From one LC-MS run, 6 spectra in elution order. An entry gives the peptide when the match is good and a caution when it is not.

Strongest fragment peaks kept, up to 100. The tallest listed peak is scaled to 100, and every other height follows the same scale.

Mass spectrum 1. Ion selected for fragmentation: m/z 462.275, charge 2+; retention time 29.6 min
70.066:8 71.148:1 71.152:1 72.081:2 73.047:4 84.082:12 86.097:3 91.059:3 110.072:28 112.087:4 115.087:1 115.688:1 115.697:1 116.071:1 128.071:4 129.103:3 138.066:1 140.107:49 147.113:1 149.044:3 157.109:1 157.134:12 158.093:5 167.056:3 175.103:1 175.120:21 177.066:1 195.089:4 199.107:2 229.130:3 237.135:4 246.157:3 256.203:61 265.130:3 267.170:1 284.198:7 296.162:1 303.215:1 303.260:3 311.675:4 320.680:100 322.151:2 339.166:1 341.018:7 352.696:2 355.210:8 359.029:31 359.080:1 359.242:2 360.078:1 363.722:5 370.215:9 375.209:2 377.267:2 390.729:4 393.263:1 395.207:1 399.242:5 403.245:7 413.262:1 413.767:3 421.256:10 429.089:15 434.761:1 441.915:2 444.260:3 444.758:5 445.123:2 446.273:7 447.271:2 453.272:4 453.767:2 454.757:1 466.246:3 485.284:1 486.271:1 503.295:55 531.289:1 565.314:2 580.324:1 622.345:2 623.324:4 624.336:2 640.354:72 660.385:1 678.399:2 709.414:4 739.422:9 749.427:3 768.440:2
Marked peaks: {"immonium V": 72.081, "immonium L/I": 86.097, "immonium H": 110.072, "immonium R-NH3": 112.087, "y1-H2O": 157.109, "a1": 157.134, "y1-NH3": 158.093, "y1": 175.120, "internal-HG": 195.089, "y2-NH3": 229.130, "internal-VH": 237.135, "y2": 246.157, "a2": 256.203, "b2-NH3": 267.170, "b2": 284.198, "y6-H2O^2": 311.675, "y6^2": 320.680, "y3": 359.242, "y7^2": 370.215, "a3": 393.263, "internal-HGSL": 395.207, "b3-H2O": 403.245, "b3": 421.256, "y4": 446.273, "precursor-H2O^2": 453.272, "precursor-NH3^2": 453.767, "y5-H2O": 485.284, "y5-NH3": 486.271, "y5": 503.295, "b5": 565.314, "y6-H2O": 622.345, "y6-NH3": 623.324, "y6": 640.354, "b6-H2O": 660.385, "b6": 678.399, "y7": 739.422, "b7": 749.427}
Leading candidate: K[+56.0262]VHGSLAR [85%]; [+56.0262]-KVHGSLAR [5%]
Share of listed intensity explained: 66%; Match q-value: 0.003; Protein's organism: Homo sapiens; Peptide ends: one end was not made by the enzyme

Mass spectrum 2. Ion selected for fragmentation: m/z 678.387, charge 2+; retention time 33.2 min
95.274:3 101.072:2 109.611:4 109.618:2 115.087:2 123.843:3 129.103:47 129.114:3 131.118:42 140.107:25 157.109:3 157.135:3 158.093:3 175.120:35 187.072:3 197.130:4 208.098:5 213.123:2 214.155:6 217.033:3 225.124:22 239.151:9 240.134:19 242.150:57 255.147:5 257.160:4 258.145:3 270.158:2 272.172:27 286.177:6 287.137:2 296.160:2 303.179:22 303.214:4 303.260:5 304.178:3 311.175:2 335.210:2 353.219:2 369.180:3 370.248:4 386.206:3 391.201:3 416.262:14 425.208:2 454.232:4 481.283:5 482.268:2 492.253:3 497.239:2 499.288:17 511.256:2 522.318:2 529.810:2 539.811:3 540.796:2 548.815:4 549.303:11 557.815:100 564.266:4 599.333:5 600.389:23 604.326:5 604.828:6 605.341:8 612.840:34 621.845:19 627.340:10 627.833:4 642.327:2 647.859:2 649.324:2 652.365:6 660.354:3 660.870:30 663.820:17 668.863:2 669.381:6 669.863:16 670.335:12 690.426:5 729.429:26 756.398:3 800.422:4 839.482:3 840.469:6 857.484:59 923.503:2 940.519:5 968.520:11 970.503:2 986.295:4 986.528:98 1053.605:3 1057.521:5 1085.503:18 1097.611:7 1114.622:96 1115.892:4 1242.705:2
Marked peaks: {"immonium Q": 101.072, "immonium R": 129.114, "y1-H2O": 157.109, "y1-NH3": 158.093, "y1": 175.120, "a2": 214.155, "b2-NH3": 225.124, "internal-KE-H2O": 240.134, "b2": 242.150, "internal-QK": 257.160, "internal-KE": 258.145, "y2": 303.179, "b3-NH3": 353.219, "b3": 370.248, "internal-QKE": 386.206, "y3": 416.262, "b4-H2O": 481.283, "b4-NH3": 482.268, "b4": 499.288, "y8-H2O^2": 548.815, "y8-NH3^2": 549.303, "y8^2": 557.815, "y4": 600.389, "y9-H2O^2": 612.840, "y9^2": 621.845, "b5": 627.340, "precursor-H2O^2": 669.381, "y5": 729.429, "b6": 756.398, "y6-H2O": 839.482, "y6-NH3": 840.469, "y6": 857.484, "b7": 940.519, "y7-H2O": 968.520, "y7": 986.528, "b8": 1053.605, "y8": 1114.622}
Leading candidate: LQKEQEK[+56.0262]LQR [90%]
Share of listed intensity explained: 64%; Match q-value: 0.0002; Protein's organism: Homo sapiens

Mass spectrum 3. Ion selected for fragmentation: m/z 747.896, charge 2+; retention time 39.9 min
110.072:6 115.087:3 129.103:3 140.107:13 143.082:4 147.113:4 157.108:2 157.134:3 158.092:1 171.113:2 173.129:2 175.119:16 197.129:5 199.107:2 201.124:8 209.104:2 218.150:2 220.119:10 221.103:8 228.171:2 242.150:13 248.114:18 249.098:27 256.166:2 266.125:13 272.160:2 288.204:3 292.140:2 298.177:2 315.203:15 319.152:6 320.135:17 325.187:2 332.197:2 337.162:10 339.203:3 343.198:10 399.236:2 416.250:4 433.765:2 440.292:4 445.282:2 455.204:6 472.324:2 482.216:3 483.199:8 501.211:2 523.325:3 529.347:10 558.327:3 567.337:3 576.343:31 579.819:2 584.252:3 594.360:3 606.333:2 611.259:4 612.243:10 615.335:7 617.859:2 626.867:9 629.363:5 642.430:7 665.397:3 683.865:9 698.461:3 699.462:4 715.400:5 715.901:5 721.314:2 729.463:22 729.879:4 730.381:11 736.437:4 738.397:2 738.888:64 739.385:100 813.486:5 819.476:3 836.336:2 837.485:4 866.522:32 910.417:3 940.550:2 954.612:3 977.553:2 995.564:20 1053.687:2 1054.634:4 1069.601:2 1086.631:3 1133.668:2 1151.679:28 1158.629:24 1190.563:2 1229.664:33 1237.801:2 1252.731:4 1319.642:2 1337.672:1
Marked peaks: {"immonium H": 110.072, "y1-H2O": 157.108, "y1-NH3": 158.092, "internal-LG": 171.113, "internal-SL-CO": 173.129, "y1": 175.119, "internal-SL": 201.124, "internal-HA": 209.104, "internal-GK[+56.0262]": 242.150, "b2-H2O": 248.114, "b2-NH3": 249.098, "b2": 266.125, "y2": 288.204, "b3-H2O": 319.152, "b3-NH3": 320.135, "b3": 337.162, "y7^2": 433.765, "y3": 472.324, "b4-H2O": 482.216, "b4-NH3": 483.199, "internal-HAYE": 501.211, "y4": 529.347, "y9^2": 579.819, "y10-H2O^2": 606.333, "b5-H2O": 611.259, "b5-NH3": 612.243, "y10^2": 615.335, "y5": 642.430, "y11^2": 683.865, "y6": 729.463, "precursor-H2O^2": 738.888, "precursor-NH3^2": 739.385, "b7-NH3": 836.336, "y7": 866.522, "y8-H2O": 977.553, "y8": 995.564, "y9": 1158.629, "b10-NH3": 1190.563, "y10": 1229.664}
Leading candidate: QHAYEHSLGK[+56.0262]LR [90%]
Share of listed intensity explained: 64%; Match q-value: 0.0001; Protein's organism: Homo sapiens

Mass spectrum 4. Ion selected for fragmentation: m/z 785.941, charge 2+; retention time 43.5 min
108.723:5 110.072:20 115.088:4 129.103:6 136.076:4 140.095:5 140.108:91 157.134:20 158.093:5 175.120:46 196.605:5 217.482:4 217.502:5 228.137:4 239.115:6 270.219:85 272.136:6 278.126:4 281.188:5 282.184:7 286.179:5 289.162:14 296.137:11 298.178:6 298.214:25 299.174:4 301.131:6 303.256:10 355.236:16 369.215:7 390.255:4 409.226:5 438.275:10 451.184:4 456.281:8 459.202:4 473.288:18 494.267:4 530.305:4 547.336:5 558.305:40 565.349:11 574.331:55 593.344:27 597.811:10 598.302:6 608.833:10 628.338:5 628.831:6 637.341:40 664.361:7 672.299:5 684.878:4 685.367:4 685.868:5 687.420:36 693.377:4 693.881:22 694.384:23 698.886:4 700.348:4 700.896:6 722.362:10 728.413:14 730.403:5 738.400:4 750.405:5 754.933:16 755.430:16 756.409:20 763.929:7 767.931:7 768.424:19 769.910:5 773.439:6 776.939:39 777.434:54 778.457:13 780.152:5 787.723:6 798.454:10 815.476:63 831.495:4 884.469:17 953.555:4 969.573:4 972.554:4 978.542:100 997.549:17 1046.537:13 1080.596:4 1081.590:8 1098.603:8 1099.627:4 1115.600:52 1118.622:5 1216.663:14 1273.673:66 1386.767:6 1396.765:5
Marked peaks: {"immonium H": 110.072, "immonium Y": 136.076, "a1": 157.134, "y1-NH3": 158.093, "y1": 175.120, "internal-TH": 239.115, "a2": 270.219, "y2-NH3": 272.136, "internal-GTH-H2O": 278.126, "b2-NH3": 281.188, "internal-TK[+56.0262]": 286.179, "y2": 289.162, "internal-GTH": 296.137, "b2": 298.214, "internal-K[+56.0262]N": 299.174, "internal-HY": 301.131, "b3": 355.236, "b4-H2O": 438.275, "b4": 456.281, "internal-GTHY": 459.202, "y3": 473.288, "y8^2": 558.305, "a5": 565.349, "y4": 574.331, "b5": 593.344, "y9^2": 608.833, "y10-H2O^2": 628.338, "y10-NH3^2": 628.831, "y10^2": 637.341, "y11-H2O^2": 684.878, "y11-NH3^2": 685.367, "y11-NH3^2 isotope": 685.868, "y5": 687.420, "y11^2": 693.881, "y11^2 isotope": 694.384, "b11^2": 698.886, "a6": 728.413, "b6-H2O": 738.400, "b6": 756.409, "precursor-H2O^2": 776.939, "precursor-NH3^2": 777.434, "y6-NH3": 798.454, "y6": 815.476, "b7": 884.469, "y7": 978.542, "b8": 997.549, "b9-H2O": 1080.596, "b9": 1098.603, "y8": 1115.600, "y9": 1216.663, "y10": 1273.673, "y11": 1386.767, "b11": 1396.765}
Leading candidate: K[+56.0262]LGTHYQITK[+56.0262]NR [75%]; [+56.0262]-KLGTHYQITK[+56.0262]NR [10%]
Protein's organism: Homo sapiens

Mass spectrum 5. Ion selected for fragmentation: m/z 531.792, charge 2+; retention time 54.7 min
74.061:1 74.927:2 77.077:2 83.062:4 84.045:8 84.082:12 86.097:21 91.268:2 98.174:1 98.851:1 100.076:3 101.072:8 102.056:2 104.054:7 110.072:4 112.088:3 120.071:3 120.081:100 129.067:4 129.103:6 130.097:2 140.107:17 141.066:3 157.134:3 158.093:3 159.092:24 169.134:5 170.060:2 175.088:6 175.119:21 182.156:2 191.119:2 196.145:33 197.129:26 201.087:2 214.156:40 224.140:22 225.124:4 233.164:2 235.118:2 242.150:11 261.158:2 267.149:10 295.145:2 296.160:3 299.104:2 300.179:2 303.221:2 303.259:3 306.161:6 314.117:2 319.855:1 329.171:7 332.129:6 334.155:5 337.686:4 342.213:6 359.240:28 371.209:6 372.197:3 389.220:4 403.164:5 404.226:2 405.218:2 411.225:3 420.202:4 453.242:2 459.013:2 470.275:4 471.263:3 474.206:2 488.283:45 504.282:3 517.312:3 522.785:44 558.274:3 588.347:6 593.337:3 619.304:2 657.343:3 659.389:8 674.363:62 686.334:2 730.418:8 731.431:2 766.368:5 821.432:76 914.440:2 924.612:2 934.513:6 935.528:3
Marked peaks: {"immonium E-H2O": 84.045, "immonium L/I": 86.097, "a1": 101.072, "immonium E": 102.056, "immonium R-NH3": 112.088, "immonium F": 120.081, "y1-NH3": 158.093, "immonium W": 159.092, "y1": 175.119, "a2": 214.156, "b2-H2O": 224.140, "b2-NH3": 225.124, "internal-LF-CO": 233.164, "b2": 242.150, "internal-LF": 261.158, "internal-FW-CO": 306.161, "y4-NH3^2": 329.171, "internal-FW": 334.155, "y4^2": 337.686, "y2-NH3": 342.213, "y2": 359.240, "b3-H2O": 371.209, "b3-NH3": 372.197, "b3": 389.220, "y5^2": 411.225, "y3-H2O": 470.275, "y3-NH3": 471.263, "y3": 488.283, "precursor-H2O^2": 522.785, "b4-NH3": 558.274, "y4-NH3": 657.343, "y4": 674.363, "b5-H2O": 686.334, "y5": 821.432, "y6": 934.513}
Leading candidate: QLFWEK[+56.0262]R [90%]
Share of listed intensity explained: 70%; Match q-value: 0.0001; Protein's organism: Homo sapiens

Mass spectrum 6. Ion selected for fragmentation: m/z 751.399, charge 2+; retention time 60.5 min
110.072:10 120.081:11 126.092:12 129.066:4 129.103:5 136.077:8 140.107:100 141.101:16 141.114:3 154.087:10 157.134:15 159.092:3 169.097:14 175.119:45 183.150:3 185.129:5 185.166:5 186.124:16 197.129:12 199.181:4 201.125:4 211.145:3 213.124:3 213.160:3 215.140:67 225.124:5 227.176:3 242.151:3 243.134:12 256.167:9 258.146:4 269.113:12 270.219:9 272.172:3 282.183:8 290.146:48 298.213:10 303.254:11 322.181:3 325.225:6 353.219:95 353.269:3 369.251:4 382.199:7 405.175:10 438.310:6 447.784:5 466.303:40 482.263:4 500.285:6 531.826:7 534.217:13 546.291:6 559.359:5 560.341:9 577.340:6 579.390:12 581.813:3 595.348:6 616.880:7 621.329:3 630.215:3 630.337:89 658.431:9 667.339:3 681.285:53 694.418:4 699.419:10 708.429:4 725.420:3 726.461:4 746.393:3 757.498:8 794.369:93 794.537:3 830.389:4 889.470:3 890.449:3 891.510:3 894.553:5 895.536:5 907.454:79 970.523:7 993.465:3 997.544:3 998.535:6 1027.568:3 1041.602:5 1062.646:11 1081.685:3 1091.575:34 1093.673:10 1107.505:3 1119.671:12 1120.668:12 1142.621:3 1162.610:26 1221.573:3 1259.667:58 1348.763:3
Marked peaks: {"immonium F": 120.081, "internal-PA-CO": 141.101, "internal-PA": 169.097, "y1": 175.119, "internal-IP-CO": 183.150, "internal-II-CO": 199.181, "internal-IP": 211.145, "a2": 215.140, "b2-H2O": 225.124, "internal-II": 227.176, "b2": 243.134, "internal-AK[+56.0262]": 256.167, "internal-K[+56.0262]I-CO": 270.219, "internal-IPA": 282.183, "y2": 290.146, "internal-K[+56.0262]I": 298.213, "b3-H2O": 322.181, "internal-PAK[+56.0262]": 353.219, "internal-AK[+56.0262]I": 369.251, "y3": 405.175, "internal-IPAK[+56.0262]": 466.303, "y4": 534.217, "y8^2": 546.291, "b5-H2O": 577.340, "internal-PAK[+56.0262]II": 579.390, "y9^2": 581.813, "b5": 595.348, "y10-H2O^2": 621.329, "y10^2": 630.337, "y5": 681.285, "b6": 708.429, "internal-PAK[+56.0262]IIF": 726.461, "y6": 794.369, "y7": 907.454, "y8": 1091.575, "y9": 1162.610, "y10": 1259.667}
Leading candidate: EIPAK[+56.0262]IIFEDDR [90%]
Share of listed intensity explained: 66%; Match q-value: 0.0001; Protein's organism: Homo sapiens

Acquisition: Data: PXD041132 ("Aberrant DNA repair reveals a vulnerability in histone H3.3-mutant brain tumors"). Organism(s): Homo sapiens. The sample: strain: U2OS; material: cells (histone gel bands from total extract). The sample was digested using trypsin. The instrument was Q Exactive HF, and the fragmentation method was HCD.